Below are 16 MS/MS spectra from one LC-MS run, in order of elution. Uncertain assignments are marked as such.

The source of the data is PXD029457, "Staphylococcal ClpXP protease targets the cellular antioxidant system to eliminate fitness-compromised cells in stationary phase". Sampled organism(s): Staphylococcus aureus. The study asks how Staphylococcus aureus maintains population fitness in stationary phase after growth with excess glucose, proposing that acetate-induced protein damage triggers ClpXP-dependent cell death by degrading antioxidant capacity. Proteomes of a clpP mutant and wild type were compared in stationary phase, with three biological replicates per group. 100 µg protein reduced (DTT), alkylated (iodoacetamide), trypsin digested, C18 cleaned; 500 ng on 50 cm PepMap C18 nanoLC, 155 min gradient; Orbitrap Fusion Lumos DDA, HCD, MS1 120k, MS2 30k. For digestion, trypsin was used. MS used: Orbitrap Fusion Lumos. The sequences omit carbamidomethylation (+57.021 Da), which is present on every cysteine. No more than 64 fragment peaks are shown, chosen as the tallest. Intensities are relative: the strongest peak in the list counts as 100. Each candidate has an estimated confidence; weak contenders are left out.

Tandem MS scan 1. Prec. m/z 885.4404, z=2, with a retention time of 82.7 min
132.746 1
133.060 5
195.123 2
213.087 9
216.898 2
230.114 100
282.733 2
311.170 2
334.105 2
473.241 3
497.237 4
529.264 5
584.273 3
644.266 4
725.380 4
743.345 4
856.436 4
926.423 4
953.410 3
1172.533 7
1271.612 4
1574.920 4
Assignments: y1 +N at 133.06 | y2 +P at 230.11 | b5 at 529.26 | b7 +PV at 725.38 | b11 at 1172.53 | b12 +V at 1271.61 | y2-NH3 at 213.09 | y3-H2O at 311.17 | int(ADM(ox)) at 334.11 | int(PVNAD) at 497.24
ID: LAQESPVNADM(ox)VIGVPN (confidence 90%)
Modified residues: oxidation on M11
Calculated monoisotopic mass: 1768.8666 Da
Bond coverage: 6 of 16
Precursor neutral mass: 1768.866 Da
Residues whose order the peaks leave open: L1-S5, P6-V7, N8-M11, I13-V15

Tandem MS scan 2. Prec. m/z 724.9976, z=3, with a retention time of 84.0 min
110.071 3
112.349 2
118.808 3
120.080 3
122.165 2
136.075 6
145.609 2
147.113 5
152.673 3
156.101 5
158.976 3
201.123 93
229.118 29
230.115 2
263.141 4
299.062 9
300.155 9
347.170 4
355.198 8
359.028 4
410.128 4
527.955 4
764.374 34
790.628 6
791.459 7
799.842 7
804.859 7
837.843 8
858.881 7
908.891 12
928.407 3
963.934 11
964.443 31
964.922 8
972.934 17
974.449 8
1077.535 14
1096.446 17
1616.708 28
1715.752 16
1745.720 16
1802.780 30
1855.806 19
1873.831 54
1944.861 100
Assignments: y1 +K at 147.11 | y6 at 764.37 | y9 +ALE at 1077.54 | y15 at 1715.75 | y16 +S at 1802.78 | y17 +A at 1873.83 | y18 +A at 1944.86 | y18++ at 972.93 | b2 +DI at 229.12 | b3 +A at 300.16 | b11 at 1096.45 | y14-H2O++ at 799.84 | y17-H2O at 1855.81 | y17-H2O++ at 928.41 | y18-H2O++ at 963.93 | a2 at 201.12 | int(AAS) at 230.12 | H immonium at 110.07 | Y immonium at 136.08
ID: DIAASVGISEDALEPYGHYK plus a calcium ion in place of two protons (+37.947 Da), site not determined (confidence 40%)
Precursor neutral mass: 2171.971 Da

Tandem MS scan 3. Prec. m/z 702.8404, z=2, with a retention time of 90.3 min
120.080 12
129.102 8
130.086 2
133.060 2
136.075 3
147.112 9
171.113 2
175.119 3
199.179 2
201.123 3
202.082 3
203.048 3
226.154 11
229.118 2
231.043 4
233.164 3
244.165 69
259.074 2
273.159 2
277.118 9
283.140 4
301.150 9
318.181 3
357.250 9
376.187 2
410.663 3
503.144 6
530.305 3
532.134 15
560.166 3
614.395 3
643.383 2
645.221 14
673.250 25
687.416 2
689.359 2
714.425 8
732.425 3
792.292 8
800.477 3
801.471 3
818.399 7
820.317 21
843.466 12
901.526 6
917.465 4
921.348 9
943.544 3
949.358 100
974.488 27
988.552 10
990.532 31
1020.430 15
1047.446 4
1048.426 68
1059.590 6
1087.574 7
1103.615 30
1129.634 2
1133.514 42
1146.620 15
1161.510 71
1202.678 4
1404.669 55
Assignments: y1 +K at 147.11 | y2 +P at 244.17 | y3 +L at 357.25 | y6 +FEV at 732.43 | b2 +M(ox)E(-h2o) at 259.07 | b4 +ED at 503.14 | b5 +G at 560.17 | b6 +L at 673.25 | b7 +F at 820.32 | b8 +E at 949.36 | b9 +V at 1048.43 | b10 +L at 1161.51 | y1-H2O at 129.10 | y1-NH3 at 130.09 | y2-H2O at 226.15 | a9 at 1020.43 | a10 at 1133.51 | parent at 1404.67 | int(GL) at 171.11 | int(EV-CO) at 201.12 | int(EV) at 229.12 | int(FE) at 277.12 | int(GLF) at 318.18 | int(FEV) at 376.19 | F immonium at 120.08
ID: M(ox)E(-h2o)EDGLFEVLPK (confidence 85%)
Modified residues: oxidation on M1 and dehydration on E2
Calculated monoisotopic mass: 1403.6643 Da
Bond coverage: 9 of 11
Precursor neutral mass: 1403.666 Da
Residues whose order the peaks leave open: M1-E2, E3-D4

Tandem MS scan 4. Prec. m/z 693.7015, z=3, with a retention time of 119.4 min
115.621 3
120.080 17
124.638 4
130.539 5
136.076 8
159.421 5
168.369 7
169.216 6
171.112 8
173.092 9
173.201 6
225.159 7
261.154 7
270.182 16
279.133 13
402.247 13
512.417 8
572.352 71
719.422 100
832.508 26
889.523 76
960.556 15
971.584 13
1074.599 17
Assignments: y3 +NLR at 402.25 | y5 +GI at 572.35 | y6 +F at 719.42 | y7 +L at 832.51 | y8 +G at 889.52 | y9 +A at 960.56 | y10 +N at 1074.60 | b2 +IG at 171.11 | b3 +V at 270.18 | F immonium at 120.08 | Y immonium at 136.08
ID: IGVITYDNENAGLFGINLR (confidence 99%)
Modified residues: none
Calculated monoisotopic mass: 2078.0797 Da
Bond coverage: 9 of 18
Precursor neutral mass: 2078.083 Da
Residues whose order the peaks leave open: I1-G2, I4-E9, G15-I16, N17-R19

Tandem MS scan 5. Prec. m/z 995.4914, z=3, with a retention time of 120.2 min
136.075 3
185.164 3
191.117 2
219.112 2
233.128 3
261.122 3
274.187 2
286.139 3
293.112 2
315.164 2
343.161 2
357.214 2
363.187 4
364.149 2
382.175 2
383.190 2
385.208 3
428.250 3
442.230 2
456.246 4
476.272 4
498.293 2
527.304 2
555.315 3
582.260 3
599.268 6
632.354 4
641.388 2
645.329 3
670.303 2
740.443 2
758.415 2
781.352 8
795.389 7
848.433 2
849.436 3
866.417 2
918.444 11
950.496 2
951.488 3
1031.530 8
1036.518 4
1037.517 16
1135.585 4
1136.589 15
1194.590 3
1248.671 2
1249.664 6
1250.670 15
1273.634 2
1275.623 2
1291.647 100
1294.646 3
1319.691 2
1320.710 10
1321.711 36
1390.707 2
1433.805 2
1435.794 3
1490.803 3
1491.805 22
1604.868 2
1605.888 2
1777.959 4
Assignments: y2 +VR at 274.19 | y6 at 645.33 | y7 +L at 758.42 | y8 +C at 918.44 | y9 +I at 1031.53 | y10 +Y at 1194.59 | y11 +P at 1291.65 | y12 +V at 1390.71 | y14 +LT at 1604.87 | b2 +AF at 219.11 | b3 +Y at 382.18 | b5 +EA at 582.26 | b7 +QA at 781.35 | y11-H2O at 1273.63 | a2 at 191.12 | int(VAD) at 286.14 | int(YEA) at 364.15 | int(PVAD) at 383.19 | int(PVADTD) at 599.27 | Y immonium at 136.08
ID: AFYEAQAPVADTDLTVPYICLNGAEVR as its M+1 isotope (confidence 99%)
Modified residues: only the fixed ones
Calculated monoisotopic mass: 2982.4433 Da
Bond coverage: 13 of 26
Precursor neutral mass: 2983.452 Da (M+1 peak)
Residues whose order the peaks leave open: A1-F2, E4-A5, Q6-A7, P8-D13, L14-T15, N22-E25, V26-R27

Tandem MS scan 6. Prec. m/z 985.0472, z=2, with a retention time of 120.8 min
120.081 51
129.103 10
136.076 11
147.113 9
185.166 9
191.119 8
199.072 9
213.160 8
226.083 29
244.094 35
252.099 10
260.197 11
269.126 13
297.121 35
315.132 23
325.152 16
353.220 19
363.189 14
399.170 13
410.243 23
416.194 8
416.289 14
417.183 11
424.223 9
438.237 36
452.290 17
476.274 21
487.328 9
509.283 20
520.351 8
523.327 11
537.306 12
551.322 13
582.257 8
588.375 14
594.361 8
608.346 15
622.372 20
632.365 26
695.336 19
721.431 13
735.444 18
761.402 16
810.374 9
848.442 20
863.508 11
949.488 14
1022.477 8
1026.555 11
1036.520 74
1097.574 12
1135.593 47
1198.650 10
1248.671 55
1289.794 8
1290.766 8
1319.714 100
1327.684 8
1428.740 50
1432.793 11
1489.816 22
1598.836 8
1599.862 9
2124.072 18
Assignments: y1 +K at 147.11 | y3 +TD at 363.19 | y4 +I at 476.27 | y6 +GV at 632.37 | y7 +E at 761.40 | y8 +S at 848.44 | y9 +T at 949.49 | y10 +S at 1036.52 | y11 +V at 1135.59 | y12 +L at 1248.67 | y13 +A at 1319.71 | y14 +I at 1432.79 | y15 +G at 1489.82 | b2 +VL at 213.16 | b6 at 537.31 | b8 +IA at 721.43 | y1-H2O at 129.10 | a2 at 185.17 | int(N(-nh3)GLG) at 325.15
ID: VLN(-nh3)GLGIALVSTSEGVITDK (confidence 70%)
Precursor neutral mass: 1968.080 Da

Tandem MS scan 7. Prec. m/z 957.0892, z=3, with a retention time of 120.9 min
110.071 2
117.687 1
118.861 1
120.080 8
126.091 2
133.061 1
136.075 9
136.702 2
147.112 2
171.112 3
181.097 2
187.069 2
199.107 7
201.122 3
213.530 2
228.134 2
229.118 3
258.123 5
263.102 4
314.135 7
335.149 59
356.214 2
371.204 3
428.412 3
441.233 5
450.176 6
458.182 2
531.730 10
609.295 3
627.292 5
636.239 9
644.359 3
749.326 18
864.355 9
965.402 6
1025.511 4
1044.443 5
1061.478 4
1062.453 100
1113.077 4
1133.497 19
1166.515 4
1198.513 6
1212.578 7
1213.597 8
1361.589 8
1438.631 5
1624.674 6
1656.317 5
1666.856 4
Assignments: y2 +CR at 335.15 | y3 +N(deam) at 450.18 | y5 +GE at 636.24 | y6 +L at 749.33 | y7 +D at 864.36 | y8 +T at 965.40 | y9 +P at 1062.45 | y9++ at 531.73 | y10 +A at 1133.50 | b2 +GE at 187.07 | b6 at 627.29 | b12 at 1198.51 | b13 +Y at 1361.59 | y9-H2O at 1044.44 | b6-H2O at 609.30 | int(LG) at 171.11 | int(PT-H2O) at 181.10 | int(PT) at 199.11 | int(DL-CO) at 201.12 | int(LN) at 228.13 | int(DL) at 229.12 | int(FD) at 263.10 | int(PTD) at 314.14 | int(EPTL) at 441.23 | F immonium at 120.08 | Y immonium at 136.08
ID: GEPTLELNDDGGYFDLAPTDLGEN(deam)CR (confidence 90%)
Modified residues: deamidation on N24
Calculated monoisotopic mass: 2868.2396 Da
Bond coverage: 12 of 25
Precursor neutral mass: 2868.246 Da
Residues whose order the peaks leave open: G1-E2, P3-E6, L7-G12, F14-L16, G22-E23, C25-R26

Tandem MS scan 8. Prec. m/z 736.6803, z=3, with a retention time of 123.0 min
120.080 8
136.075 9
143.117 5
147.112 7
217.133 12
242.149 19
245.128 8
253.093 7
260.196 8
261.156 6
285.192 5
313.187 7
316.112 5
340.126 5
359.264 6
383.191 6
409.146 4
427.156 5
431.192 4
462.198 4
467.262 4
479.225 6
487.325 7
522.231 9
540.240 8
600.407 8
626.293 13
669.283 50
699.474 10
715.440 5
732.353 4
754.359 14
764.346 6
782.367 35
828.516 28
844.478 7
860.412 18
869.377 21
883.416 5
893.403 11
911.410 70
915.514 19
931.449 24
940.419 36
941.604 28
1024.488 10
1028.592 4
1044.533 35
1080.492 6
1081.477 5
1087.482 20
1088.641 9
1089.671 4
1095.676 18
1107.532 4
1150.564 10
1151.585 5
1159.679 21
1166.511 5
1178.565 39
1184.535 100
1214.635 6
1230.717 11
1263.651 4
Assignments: y1 +K at 147.11 | y3 +GG at 261.16 | y4 +W(diox) at 479.23 | y5 +F at 626.29 | y7 +DQ at 869.38 | y8 +A at 940.42 | y9 +F at 1087.48 | y10 +P at 1184.54 | b2 +DH at 253.09 | b3 +S at 340.13 | b4 +S at 427.16 | b5 +I at 540.24 | b6 +E at 669.28 | b7 +I at 782.37 | b8 +E at 911.41 | b9 +L at 1024.49 | y4-NH3 at 462.20 | b4-H2O at 409.15 | b5-H2O at 522.23 | b8-H2O at 893.40 | a8 at 883.42 | int(PF-CO) at 217.13 | int(PF) at 245.13 | int(PFAD) at 431.19 | F immonium at 120.08
ID: DHSSIEIELPFADQFW(diox)GGK (confidence 90%)
Modified residues: dioxidation on W16
Calculated monoisotopic mass: 2207.0171 Da
Bond coverage: 15 of 18
Precursor neutral mass: 2207.019 Da
Residues whose order the peaks leave open: D1-H2, D13-Q14

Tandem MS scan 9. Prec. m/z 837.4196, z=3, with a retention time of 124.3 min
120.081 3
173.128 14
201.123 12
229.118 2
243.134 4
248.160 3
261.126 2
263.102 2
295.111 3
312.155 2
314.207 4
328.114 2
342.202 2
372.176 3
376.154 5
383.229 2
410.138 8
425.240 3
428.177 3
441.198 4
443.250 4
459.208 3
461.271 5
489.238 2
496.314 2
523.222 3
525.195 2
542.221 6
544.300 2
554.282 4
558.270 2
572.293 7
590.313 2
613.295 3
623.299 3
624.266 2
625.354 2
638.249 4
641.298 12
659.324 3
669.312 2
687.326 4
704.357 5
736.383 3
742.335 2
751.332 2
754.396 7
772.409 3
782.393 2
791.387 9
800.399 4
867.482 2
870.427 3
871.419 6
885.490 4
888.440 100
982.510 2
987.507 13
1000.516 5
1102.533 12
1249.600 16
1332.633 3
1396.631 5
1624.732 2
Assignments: y2 +TK at 248.16 | y4 +NV at 461.27 | y5 +E at 590.31 | y6 +N at 704.36 | y7 +S at 791.39 | y8 +P at 888.44 | y9 +V at 987.51 | y10 +D at 1102.53 | y11 +F at 1249.60 | y12 +M(ox) at 1396.63 | y14 +DI at 1624.73 | b2 +SI at 201.12 | b3 +I at 314.21 | b4 +E at 443.25 | b5 +E at 572.29 | b6 +S at 659.32 | b7 +L at 772.41 | b8 +I at 885.49 | b9 +D at 1000.52 | y6-NH3 at 687.33 | y8-H2O at 870.43 | y8-NH3 at 871.42 | y12-CH4SO at 1332.63 | b4-H2O at 425.24 | b5-H2O at 554.28 | b7-H2O at 754.40 | b8-H2O at 867.48 | b9-H2O at 982.51 | a2 at 173.13 | a5 at 544.30 | int(ID) at 229.12 | int(IE) at 243.13 | int(IM(ox)) at 261.13 | int(FD) at 263.10 | int(M(ox)F) at 295.11 | int(DVP) at 312.16 | int(LID) at 342.20 | int(IEE) at 372.18 | int(DIM(ox)) at 376.15 | int(M(ox)FD) at 410.14 | int(PSNE) at 428.18 | int(IEES) at 459.21 | int(IDIM(ox)) at 489.24 | int(DIM(ox)F) at 523.22 | int(PSNEN) at 542.22 | F immonium at 120.08
ID: SIIEESLIDIM(ox)FDVPSNENVTK as its M+1 isotope (confidence 99%)
Modified residues: oxidation on M11
Calculated monoisotopic mass: 2508.2305 Da
Bond coverage: 18 of 21
Precursor neutral mass: 2509.237 Da (M+1 peak)
Residues whose order the peaks leave open: S1-I2, N19-V20, T21-K22

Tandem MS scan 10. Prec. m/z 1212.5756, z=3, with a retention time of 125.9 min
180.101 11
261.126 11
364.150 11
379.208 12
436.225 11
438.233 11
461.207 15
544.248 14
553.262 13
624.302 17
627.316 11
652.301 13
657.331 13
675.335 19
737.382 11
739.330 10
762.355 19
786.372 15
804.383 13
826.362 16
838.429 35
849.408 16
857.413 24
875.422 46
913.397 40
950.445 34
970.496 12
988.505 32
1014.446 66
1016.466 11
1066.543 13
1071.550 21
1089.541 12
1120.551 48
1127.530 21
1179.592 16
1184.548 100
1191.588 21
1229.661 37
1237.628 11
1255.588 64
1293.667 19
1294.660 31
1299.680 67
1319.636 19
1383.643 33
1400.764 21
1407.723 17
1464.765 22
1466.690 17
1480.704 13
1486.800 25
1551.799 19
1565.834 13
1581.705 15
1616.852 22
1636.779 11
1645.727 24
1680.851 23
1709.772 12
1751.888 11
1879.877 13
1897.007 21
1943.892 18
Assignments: y4 at 436.23 | y6 +SE at 652.30 | y7 +S at 739.33 | y8 +S at 826.36 | y9 +S at 913.40 | y10 +T at 1014.45 | y11 +L at 1127.53 | y12 +G at 1184.55 | y13 +A at 1255.59 | y15 +GA at 1383.64 | y7-CH4SO at 675.34 | y10-CH4SO at 950.45 | y12-CH4SO at 1120.55 | y13-CH4SO at 1191.59 | int(TFD) at 364.15
ID: LMEATLEAITFDELVGIQDM(diox)GAAGLTSSSSEM(ox)AAK (confidence 35%)
Precursor neutral mass: 3634.705 Da

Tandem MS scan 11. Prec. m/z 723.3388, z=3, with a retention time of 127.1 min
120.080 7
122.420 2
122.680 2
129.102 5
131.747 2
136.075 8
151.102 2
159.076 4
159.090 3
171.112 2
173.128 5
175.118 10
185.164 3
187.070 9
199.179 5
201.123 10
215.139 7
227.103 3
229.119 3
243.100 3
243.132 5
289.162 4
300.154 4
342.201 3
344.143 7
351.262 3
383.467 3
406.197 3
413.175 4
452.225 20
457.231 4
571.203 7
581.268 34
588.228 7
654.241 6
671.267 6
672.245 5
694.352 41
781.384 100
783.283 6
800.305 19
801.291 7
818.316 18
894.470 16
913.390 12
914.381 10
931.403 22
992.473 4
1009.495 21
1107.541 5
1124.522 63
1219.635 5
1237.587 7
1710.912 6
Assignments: y1 +R at 175.12 | y2 +N at 289.16 | y3 +Y at 452.23 | y4 +E at 581.27 | y5 +L at 694.35 | y6 +S at 781.38 | y7 +L at 894.47 | y8 +D at 1009.50 | y9 +D at 1124.52 | b2 +N(deam)A at 187.07 | b6 at 588.23 | b8 +TE at 818.32 | b9 +L at 931.40 | y8-NH3 at 992.47 | b6-NH3 at 571.20 | b7-H2O at 671.27 | b7-NH3 at 672.25 | b8-H2O at 800.31 | b8-NH3 at 801.29 | b9-H2O at 913.39 | b9-NH3 at 914.38 | a2 at 159.08 | int(LS-CO) at 173.13 | int(LS) at 201.12 | int(ID) at 229.12 | int(LID) at 342.20 | int(IDD) at 344.14 | int(LEY) at 406.20 | int(LIDD) at 457.23 | Y immonium at 136.08
ID: N(deam)ATDNATELIDDLSLEYNR (confidence 90%) or NATDN(deam)ATELIDDLSLEYNR (confidence 5%)
Modified residues: deamidation on N1
Calculated monoisotopic mass: 2166.9917 Da
Bond coverage: 13 of 18
Precursor neutral mass: 2166.995 Da
Residues whose order the peaks leave open: N1-A2, T3-A6, T7-E8

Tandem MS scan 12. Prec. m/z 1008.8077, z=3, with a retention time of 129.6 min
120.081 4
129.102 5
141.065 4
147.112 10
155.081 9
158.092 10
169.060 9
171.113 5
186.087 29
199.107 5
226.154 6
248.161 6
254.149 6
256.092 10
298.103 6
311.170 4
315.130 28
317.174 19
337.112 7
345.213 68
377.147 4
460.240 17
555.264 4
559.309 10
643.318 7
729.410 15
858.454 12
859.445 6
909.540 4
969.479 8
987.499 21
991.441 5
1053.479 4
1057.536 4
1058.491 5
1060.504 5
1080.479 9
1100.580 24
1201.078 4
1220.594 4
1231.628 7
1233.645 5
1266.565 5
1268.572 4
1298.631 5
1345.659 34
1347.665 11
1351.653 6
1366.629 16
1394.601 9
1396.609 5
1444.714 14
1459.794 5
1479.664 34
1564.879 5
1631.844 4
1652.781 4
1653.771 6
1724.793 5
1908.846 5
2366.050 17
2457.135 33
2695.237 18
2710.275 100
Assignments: y1 +K at 147.11 | y2 +T at 248.16 | y3 +P at 345.21 | y4 +D at 460.24 | y5 +V at 559.31 | y7 +GI at 729.41 | y8 +E at 858.45 | y9 +E at 987.50 | y10 +L at 1100.58 | y11 +M at 1231.63 | y12 +N at 1345.66 | y22 at 2457.14 | y25 +PGV at 2710.28 | b2 +NA at 186.09 | b3 +E at 315.13 | b14 at 1394.60 | y1-H2O at 129.10 | y9-H2O at 969.48 | b2-NH3 at 169.06 | b3-NH3 at 298.10 | a2 at 158.09 | int(PG) at 155.08 | int(GI) at 171.11 | int(PT) at 199.11 | int(PGV) at 254.15 | int(PGVG) at 311.17 | F immonium at 120.08
ID: NAEPGVGFNAATNEWVNMLEEGIVDPTK plus a sodium ion in place of a proton (+21.982 Da), site not determined (confidence 90%)
Precursor neutral mass: 3023.401 Da

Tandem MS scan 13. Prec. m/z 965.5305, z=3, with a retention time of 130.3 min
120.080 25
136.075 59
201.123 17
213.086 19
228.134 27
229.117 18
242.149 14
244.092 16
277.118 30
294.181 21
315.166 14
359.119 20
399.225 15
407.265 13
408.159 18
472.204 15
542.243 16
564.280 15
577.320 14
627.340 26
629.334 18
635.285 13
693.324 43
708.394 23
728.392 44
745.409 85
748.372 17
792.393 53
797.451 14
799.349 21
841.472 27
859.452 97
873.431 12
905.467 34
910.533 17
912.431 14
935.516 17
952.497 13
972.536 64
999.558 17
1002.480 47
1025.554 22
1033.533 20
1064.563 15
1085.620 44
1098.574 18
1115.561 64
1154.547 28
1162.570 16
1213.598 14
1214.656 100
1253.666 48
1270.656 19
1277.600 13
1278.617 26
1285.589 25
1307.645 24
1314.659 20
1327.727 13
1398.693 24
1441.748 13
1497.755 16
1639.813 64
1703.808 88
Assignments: y5 at 577.32 | y7 +PA at 745.41 | y8 +N at 859.45 | y9 +I at 972.54 | y10 +L at 1085.62 | y11 +E at 1214.66 | y12 +I at 1327.73 | y17++ at 935.52 | b2 +VQ at 228.13 | b3 +S at 315.17 | b6 +LAQ at 627.34 | b7 +K(ac) at 797.45 | b7++ at 399.23 | b8 +L at 910.53 | b9 +D at 1025.55 | b11 +LD at 1253.67 | b16++ at 905.47 | y7-NH3 at 728.39
ID: VQSLAQK(ac)LDLDISNIELINPATSELK (confidence 85%)
Modified residues: acetylation on K7
Calculated monoisotopic mass: 2893.5648 Da
Bond coverage: 14 of 25
Precursor neutral mass: 2893.570 Da
Residues whose order the peaks leave open: V1-Q2, L4-Q6, L10-D11, I12-N14, P20-A21, T22-K26

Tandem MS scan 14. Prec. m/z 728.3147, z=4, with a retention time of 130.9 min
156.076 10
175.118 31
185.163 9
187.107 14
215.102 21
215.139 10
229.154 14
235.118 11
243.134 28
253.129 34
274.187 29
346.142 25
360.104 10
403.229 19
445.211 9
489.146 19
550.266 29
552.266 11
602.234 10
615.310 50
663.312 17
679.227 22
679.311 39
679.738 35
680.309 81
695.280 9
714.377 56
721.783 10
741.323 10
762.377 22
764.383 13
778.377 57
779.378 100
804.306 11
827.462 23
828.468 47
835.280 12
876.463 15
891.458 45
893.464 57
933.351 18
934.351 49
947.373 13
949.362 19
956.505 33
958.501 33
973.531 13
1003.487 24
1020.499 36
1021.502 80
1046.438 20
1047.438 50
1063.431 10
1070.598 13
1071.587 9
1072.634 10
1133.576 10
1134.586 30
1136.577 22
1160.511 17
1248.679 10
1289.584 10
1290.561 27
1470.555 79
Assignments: y1 +H at 156.08 | y2 +P at 253.13 | y6 at 741.32 | b11++ at 679.23 | b12 +I at 1470.56 | y2-H2O at 235.12 | b8-H2O at 934.35
ID: NHGDFHEDCMNIIMNDLIELMDPH (confidence 50%)
Precursor neutral mass: 2909.230 Da

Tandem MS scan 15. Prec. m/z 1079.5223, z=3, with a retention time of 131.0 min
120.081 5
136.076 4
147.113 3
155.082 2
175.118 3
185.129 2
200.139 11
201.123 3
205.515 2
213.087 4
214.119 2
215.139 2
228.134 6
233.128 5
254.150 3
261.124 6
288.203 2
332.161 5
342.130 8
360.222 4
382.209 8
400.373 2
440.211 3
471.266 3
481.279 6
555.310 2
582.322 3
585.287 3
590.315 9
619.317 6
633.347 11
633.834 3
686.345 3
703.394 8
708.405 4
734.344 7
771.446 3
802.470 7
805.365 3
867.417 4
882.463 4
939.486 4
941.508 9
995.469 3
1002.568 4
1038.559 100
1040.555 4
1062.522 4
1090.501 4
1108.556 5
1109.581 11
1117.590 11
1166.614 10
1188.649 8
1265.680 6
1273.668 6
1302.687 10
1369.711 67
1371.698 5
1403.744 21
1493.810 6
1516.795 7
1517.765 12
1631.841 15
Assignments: y1 +R at 175.12 | y2 +L at 288.20 | y8 at 941.51 | y9 +P at 1038.56 | y10 +A at 1109.58 | y10++ at 555.31 | y12 +PY at 1369.71 | y13 +F at 1516.80 | b8-H2O at 805.37 | int(SL) at 201.12 | int(PD) at 213.09 | int(LT) at 215.14 | int(PY-CO) at 233.13 | int(PY) at 261.12 | int(PYA) at 332.16 | int(PDE) at 342.13 | F immonium at 120.08 | Y immonium at 136.08
ID: ASSLDAMFNDLTPDEIFPYAPPQGIEELR (confidence 85%)
Modified residues: none
Calculated monoisotopic mass: 3235.5383 Da
Bond coverage: 7 of 28
Precursor neutral mass: 3235.545 Da
Residues whose order the peaks leave open: A1-I16, P18-Y19, P22-E27

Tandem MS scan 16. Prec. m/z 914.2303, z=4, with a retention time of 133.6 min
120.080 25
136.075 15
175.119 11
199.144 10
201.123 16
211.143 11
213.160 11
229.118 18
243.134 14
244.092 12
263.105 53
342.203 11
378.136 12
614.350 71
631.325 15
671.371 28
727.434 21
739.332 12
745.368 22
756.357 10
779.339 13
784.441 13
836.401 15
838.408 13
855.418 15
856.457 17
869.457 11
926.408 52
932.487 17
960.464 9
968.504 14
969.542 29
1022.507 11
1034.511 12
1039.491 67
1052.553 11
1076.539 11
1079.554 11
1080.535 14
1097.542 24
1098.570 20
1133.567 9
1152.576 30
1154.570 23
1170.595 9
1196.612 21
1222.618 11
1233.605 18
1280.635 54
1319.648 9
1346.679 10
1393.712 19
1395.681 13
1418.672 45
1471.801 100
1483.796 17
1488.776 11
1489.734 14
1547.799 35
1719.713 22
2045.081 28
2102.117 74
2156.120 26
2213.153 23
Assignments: no ion series assigned
ID: unidentified
Precursor neutral mass: 3652.892 Da